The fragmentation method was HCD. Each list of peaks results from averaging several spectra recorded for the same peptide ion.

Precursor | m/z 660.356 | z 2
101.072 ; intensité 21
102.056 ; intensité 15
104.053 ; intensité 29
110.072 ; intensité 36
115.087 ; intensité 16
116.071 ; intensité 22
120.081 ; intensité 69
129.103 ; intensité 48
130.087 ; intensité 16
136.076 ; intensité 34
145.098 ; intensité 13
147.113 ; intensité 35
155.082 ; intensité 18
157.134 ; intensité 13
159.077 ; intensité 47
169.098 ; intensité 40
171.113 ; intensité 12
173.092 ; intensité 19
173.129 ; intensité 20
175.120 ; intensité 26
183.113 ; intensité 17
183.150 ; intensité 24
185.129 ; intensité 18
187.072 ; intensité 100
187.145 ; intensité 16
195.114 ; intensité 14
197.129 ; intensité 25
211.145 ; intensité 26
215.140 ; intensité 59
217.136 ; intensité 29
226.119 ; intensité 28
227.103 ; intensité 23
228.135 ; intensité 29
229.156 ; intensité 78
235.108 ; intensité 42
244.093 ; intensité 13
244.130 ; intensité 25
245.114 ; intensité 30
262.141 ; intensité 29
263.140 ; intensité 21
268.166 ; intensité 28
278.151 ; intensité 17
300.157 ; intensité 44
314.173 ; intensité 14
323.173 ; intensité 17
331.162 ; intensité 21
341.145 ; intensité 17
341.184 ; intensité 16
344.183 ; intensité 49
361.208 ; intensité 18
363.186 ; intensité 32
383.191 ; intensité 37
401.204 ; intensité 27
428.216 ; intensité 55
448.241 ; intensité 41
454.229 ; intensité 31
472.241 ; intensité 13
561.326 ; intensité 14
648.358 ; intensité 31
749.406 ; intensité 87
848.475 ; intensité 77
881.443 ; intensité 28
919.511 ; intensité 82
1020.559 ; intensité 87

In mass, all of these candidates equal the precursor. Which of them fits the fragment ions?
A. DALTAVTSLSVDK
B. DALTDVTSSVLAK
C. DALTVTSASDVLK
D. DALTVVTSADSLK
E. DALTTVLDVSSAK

A fits best. The matched b and y ions number 14 for A, 6 for B, 7 for C, 6 for D and 6 for E.

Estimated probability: 99%
Interpreted peaks:
147.113  y1
262.141  y2
361.208  y3
448.241  y4
561.326  y5
648.358  y6
749.406  y7
848.475  y8
919.511  y9
1020.559  y10
187.072  b2
300.157  b3
401.204  b4
472.241  b5
129.103  y1-H2O
130.087  y1-NH3
244.130  y2-H2O
245.114  y2-NH3
344.183  y3-NH3
383.191  b4-H2O
454.229  b5-H2O
159.077  a2
145.098  internal TA-CO
155.082  internal TA-H2O
157.134  internal AL-CO
171.113  internal AV
173.092  internal TA
185.129  internal AL
187.145  internal LT-CO
197.129  internal LT-H2O
215.140  internal LT